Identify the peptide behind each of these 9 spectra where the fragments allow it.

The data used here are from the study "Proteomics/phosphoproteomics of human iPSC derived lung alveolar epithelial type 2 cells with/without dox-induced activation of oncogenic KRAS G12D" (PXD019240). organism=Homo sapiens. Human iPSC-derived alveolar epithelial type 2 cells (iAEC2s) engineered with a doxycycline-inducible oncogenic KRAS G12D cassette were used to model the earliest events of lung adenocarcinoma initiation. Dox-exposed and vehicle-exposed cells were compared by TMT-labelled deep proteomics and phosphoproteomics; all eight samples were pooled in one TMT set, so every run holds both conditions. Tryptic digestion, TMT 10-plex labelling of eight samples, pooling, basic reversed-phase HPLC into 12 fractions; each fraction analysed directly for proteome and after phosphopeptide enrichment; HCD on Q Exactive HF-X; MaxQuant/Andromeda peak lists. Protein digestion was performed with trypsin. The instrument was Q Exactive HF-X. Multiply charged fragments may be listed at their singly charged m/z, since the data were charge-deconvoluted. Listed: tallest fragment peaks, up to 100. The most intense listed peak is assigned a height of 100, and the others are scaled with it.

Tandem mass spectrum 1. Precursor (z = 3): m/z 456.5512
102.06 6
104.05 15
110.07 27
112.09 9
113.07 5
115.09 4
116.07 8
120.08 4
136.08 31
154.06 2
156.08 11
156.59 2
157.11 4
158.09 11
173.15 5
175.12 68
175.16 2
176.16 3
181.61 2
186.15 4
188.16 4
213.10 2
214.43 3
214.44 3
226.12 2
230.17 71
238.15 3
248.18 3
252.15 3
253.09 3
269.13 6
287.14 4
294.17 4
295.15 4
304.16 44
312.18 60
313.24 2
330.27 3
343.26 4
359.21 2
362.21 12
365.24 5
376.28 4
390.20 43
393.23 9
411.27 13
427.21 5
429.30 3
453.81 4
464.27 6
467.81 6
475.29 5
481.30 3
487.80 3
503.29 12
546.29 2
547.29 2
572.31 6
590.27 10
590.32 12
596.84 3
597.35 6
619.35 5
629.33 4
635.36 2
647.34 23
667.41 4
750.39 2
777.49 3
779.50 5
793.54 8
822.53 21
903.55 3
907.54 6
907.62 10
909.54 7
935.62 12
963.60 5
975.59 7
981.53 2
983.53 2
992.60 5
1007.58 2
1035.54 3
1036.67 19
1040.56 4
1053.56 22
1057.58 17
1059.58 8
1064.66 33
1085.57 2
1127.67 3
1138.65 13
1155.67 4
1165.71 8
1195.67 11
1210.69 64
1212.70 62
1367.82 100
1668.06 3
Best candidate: (+229.16)-C(+57.02)LSGMYDHR
Reliability: 0.99
Formula: C54[13C]4H91N16[15N]O17S2 | Protein match: Heterogeneous nuclear ribonucleoprotein F (HNRNPF, P52597) | Organism: Homo sapiens | Termini: one end was not made by the enzyme
Labelled peaks:
175.12: y1
312.18: y2
156.59: y2(2+)
427.21: y3
590.27: y4
390.20: b1
503.29: b2
590.32: b3
647.34: b4
157.11: y1-H2O
158.09: y1-NH3
294.17: y2-H2O
295.15: y2-NH3
572.31: b3-H2O
629.33: b4-H2O
362.21: a1
475.29: a2
619.35: a4
104.05: immonium M
110.07: immonium H
112.09: immonium R-NH3
136.08: immonium Y
230.17: whole tag

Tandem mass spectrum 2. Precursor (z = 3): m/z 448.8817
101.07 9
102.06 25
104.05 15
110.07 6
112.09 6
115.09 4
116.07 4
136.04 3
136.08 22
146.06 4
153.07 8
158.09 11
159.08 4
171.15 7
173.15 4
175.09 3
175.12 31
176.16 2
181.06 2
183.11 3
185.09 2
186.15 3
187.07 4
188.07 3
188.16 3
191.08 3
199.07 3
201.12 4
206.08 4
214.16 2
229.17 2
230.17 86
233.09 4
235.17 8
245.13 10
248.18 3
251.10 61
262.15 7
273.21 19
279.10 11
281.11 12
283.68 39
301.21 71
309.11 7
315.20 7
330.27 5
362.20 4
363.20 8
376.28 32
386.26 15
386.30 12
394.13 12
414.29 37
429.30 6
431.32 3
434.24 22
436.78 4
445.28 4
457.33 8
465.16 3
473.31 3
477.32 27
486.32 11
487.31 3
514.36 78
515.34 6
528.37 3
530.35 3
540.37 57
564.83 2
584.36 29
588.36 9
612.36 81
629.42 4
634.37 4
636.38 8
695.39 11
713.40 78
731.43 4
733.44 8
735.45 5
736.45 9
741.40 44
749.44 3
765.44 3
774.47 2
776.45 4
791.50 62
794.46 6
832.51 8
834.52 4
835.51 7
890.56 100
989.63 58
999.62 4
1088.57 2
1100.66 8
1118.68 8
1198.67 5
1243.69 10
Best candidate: DYDAMGSQTK(+229.16)
Reliability: 0.85
Formula: C53[13C]4H90N13[15N]O21S | Protein match: RuvB-like 2 (RUVBL2, Q9Y230) | Organism: Homo sapiens
Labelled peaks:
376.28: y1
477.32: y2
749.44: y5
279.10: b2
394.13: b3
465.16: b4
588.36: y3-NH3
731.43: y5-H2O
251.10: a2
101.07: immonium Q
104.05: immonium M
136.08: immonium Y
230.17: whole tag

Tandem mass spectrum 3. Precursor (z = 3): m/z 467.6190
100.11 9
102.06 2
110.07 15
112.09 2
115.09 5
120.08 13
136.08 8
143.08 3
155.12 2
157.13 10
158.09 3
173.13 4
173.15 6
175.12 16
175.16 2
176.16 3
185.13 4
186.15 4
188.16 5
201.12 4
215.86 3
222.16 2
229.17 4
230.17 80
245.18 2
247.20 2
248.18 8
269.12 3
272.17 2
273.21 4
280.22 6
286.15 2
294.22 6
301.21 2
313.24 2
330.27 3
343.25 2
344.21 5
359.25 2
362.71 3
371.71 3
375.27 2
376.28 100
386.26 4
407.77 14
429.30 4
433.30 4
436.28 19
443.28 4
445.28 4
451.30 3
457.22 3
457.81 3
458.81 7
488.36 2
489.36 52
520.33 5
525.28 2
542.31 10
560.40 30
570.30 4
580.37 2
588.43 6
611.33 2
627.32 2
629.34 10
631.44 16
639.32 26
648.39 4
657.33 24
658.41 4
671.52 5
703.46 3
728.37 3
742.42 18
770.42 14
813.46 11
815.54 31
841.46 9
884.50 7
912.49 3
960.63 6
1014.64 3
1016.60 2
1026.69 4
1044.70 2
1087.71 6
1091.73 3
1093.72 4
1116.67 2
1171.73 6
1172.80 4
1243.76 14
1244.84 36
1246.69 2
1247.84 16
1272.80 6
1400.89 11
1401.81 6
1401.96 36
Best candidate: ERNGLSLAALK(+229.16)
Reliability: 0.99
Formula: C58[13C]4H110N17[15N]O18 | Protein match: Histone H1.5 (H1-5, P16401) | Organism: Homo sapiens
Labelled peaks:
376.28: y1
489.36: y2
245.18: y2(2+)
560.40: y3
631.44: y4
286.15: b2
457.22: b4
570.30: b5
657.33: b6
770.42: b7
841.46: b8
912.49: b9
359.25: y1-NH3
269.12: b2-NH3
639.32: b6-H2O
102.06: a1
542.31: a5
629.34: a6
742.42: a7
813.46: a8
884.50: a9
112.09: immonium R-NH3
230.17: whole tag

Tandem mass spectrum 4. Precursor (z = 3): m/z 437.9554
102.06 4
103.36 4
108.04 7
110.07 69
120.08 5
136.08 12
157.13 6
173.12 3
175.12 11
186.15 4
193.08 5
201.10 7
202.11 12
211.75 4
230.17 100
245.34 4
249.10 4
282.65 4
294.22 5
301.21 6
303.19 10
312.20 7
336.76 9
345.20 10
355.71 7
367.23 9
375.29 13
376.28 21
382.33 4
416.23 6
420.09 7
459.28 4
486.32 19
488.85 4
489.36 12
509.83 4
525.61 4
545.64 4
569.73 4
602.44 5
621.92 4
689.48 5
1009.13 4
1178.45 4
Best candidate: K(+229.16)QHSLLK(+229.16)
Reliability: 0.70
Close rivals: (+229.16)-KQHSLLK(+229.16) - 0.10
Positional isomers that this scan does not fully resolve.
Protein match: Small ribosomal subunit protein uS19 (RPS15, P62841) | Organism: Homo sapiens
Labelled peaks for the leading candidate:
376.28: y1
489.36: y2
602.44: y3
689.48: y4
486.32: b2
312.20: b3(2+)
355.71: b4(2+)
303.19: b3-H2O(2+)
110.07: immonium H
230.17: whole tag

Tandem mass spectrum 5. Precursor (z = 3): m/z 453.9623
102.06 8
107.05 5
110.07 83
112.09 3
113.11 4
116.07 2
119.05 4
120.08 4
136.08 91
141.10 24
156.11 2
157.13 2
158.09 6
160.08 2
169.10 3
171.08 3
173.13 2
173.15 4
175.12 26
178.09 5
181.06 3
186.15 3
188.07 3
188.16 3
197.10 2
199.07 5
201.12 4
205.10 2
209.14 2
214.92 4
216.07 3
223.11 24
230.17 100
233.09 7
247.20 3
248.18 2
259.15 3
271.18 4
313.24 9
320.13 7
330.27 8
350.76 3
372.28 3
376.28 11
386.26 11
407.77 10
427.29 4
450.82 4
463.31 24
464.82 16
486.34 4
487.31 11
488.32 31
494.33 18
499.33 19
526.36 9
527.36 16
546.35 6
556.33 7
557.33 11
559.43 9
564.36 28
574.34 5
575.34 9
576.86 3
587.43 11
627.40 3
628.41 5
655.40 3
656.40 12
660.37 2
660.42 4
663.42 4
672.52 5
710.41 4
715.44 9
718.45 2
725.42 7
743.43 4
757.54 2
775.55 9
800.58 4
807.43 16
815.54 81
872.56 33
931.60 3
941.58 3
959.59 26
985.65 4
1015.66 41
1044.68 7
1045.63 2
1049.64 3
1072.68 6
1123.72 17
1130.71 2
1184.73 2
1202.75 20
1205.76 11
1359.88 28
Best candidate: (+229.16)-K(+229.16)LGN(+0.98)SLLR
Reliability: 0.90
Formula: C55[13C]8H112N14[15N]2O16 | Protein match: Nuclear mitotic apparatus protein 1 (NUMA1, Q14980) | Organism: Homo sapiens
Labelled peaks:
175.12: y1
488.32: y4
660.37: y6
587.43: b1
350.76: b2(2+)
757.54: b3
872.56: b4
959.59: b5
1072.68: b6
158.09: y1-NH3
271.18: y2-NH3
941.58: b5-H2O
559.43: a1
672.52: a2
931.60: a5
1044.68: a6
1359.88: prec
112.09: immonium R-NH3
230.17: whole tag

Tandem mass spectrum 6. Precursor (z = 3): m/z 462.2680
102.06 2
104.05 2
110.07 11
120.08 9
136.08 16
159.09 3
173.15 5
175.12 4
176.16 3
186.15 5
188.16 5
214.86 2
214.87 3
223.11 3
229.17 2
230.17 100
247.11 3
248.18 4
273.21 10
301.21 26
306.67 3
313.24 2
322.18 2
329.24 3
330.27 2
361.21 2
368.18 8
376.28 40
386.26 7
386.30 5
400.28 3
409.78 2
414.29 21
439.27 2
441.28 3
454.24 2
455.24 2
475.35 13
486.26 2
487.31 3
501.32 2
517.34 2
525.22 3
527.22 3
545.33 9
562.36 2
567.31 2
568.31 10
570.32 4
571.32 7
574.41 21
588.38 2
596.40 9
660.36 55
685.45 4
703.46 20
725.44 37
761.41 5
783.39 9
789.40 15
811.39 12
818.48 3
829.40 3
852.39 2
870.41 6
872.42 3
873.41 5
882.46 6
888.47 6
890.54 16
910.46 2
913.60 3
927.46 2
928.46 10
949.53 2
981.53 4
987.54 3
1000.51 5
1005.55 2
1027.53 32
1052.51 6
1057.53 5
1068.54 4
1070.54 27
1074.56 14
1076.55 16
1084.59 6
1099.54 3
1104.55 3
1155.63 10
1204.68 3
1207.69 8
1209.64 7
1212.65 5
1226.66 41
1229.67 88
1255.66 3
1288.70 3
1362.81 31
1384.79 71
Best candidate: (+229.16)-ALMDEVVK(+229.16), carrying a sodium ion in place of a proton (+21.982 Da) at an undetermined site
Reliability: 0.90
Protein match: Phosphoglycerate kinase 1 (PGK1, P00558) | Organism: Homo sapiens
Labelled peaks:
376.28: y1
475.35: y2
574.41: y3
725.44: y4
486.26: y6(2+)
1084.59: y7
301.21: b1
414.29: b2
545.33: b3
660.36: b4
811.39: b5
910.46: b6
273.21: a1
386.30: a2
517.34: a3
783.39: a5
882.46: a6
1384.79: prec
104.05: immonium M
230.17: whole tag

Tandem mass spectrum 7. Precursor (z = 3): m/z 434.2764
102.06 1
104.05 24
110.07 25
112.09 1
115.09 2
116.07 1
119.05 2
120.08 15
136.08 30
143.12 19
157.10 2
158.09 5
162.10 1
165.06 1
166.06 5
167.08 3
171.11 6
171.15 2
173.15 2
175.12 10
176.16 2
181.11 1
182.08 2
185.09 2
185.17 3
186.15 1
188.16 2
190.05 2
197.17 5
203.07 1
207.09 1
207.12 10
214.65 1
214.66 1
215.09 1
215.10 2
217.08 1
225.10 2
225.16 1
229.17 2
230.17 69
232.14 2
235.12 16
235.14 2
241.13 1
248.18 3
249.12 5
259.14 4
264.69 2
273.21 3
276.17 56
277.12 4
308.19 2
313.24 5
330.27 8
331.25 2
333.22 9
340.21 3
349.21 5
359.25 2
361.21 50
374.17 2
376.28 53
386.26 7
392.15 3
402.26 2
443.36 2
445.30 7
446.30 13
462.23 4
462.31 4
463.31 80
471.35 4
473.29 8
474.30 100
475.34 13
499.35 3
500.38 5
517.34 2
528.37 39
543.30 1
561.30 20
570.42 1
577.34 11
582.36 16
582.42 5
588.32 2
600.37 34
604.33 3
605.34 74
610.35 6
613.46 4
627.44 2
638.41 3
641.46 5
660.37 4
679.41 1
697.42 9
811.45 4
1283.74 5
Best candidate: GIK(+229.16)LVVADTR
Reliability: 0.99
Formula: C55[13C]4H106N15[15N]O16 | Protein match: Ubiquitin-like modifier-activating enzyme 1 (UBA1, P22314) | Organism: Homo sapiens
Labelled peaks:
175.12: y1
276.17: y2
462.23: y4
561.30: y5
660.37: y6
171.11: b2
528.37: b3
264.69: b3(2+)
641.46: b4
158.09: y1-NH3
259.14: y2-NH3
374.17: y3-NH3
143.12: a2
500.38: a3
613.46: a4
112.09: immonium R-NH3
230.17: whole tag

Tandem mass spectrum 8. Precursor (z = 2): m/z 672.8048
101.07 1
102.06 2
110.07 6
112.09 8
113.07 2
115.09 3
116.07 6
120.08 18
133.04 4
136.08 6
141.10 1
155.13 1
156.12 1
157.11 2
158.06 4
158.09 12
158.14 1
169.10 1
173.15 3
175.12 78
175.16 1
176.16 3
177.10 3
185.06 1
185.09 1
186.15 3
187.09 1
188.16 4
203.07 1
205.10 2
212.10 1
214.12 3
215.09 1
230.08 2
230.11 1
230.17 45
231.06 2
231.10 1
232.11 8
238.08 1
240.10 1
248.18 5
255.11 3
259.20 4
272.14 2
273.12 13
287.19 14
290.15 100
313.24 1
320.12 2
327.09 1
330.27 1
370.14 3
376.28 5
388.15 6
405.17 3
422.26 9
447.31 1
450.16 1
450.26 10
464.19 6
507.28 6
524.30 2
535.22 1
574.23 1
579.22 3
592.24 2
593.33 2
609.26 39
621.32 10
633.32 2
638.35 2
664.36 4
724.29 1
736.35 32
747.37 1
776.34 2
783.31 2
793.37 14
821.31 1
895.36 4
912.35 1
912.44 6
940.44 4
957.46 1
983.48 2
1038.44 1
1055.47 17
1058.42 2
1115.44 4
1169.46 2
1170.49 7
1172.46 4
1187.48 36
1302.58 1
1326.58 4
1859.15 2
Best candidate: (+229.16)-GYGNDGFDDR
Reliability: 0.99
Formula: C54[13C]4H82N15[15N]O21 | Protein match: Heterogeneous nuclear ribonucleoprotein H3 (HNRNPH3, P31942) | Organism: Homo sapiens | Termini: one end was not made by the enzyme
Labelled peaks:
175.12: y1
290.15: y2
405.17: y3
609.26: y5
724.29: y6
895.36: y8
1058.42: y9
287.19: b1
450.26: b2
507.28: b3
621.32: b4
736.35: b5
793.37: b6
940.44: b7
1055.47: b8
1170.49: b9
157.11: y1-H2O
158.09: y1-NH3
272.14: y2-H2O
273.12: y2-NH3
388.15: y3-NH3
535.22: y4-NH3
592.24: y5-NH3
821.31: y7-NH3
776.34: b6-NH3
1038.44: b8-NH3
259.20: a1
422.26: a2
593.33: a4
912.44: a7
177.10: internal-GF-CO
203.07: internal-DD-CO
205.10: internal-GF
230.08: internal-ND
231.06: internal-DD
320.12: internal-DGF
450.16: internal-YGND
112.09: immonium R-NH3
120.08: immonium F
136.08: immonium Y
230.17: whole tag

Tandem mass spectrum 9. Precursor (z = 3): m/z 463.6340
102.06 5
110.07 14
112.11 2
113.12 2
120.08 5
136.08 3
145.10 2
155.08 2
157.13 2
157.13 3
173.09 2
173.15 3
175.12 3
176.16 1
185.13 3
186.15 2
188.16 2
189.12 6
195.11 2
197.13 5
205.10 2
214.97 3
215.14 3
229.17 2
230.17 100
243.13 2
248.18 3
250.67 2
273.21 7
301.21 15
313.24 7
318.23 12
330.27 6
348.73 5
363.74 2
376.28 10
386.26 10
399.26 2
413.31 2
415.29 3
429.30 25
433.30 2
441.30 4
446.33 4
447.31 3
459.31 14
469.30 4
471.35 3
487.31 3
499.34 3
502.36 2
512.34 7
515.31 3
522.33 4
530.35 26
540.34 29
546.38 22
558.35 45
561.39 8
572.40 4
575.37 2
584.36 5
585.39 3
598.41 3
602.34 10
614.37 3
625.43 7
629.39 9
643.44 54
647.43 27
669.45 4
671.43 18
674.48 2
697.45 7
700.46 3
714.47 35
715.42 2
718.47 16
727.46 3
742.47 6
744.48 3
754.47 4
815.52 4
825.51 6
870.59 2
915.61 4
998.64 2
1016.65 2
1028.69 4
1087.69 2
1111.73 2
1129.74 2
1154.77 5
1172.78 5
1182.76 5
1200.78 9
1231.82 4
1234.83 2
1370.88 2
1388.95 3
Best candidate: AK(+229.16)ELATK(+229.16)LG
Reliability: 0.99
Formula: C57[13C]8H115N13[15N]2O17 | Protein match: Large ribosomal subunit protein eL8 (RPL7A, P62424) | Organism: Homo sapiens
Labelled peaks:
189.12: y2
546.38: y3
647.43: y4
718.47: y5
429.30: b2
558.35: b3
671.43: b4
742.47: b5
1200.78: b7
700.46: y5-H2O
540.34: b3-H2O
825.51: b6-H2O
1182.76: b7-H2O
530.35: a3
643.44: a4
714.47: a5
1172.78: a7
572.40: internal-TK(+229.16)L
102.06: immonium E
230.17: whole tag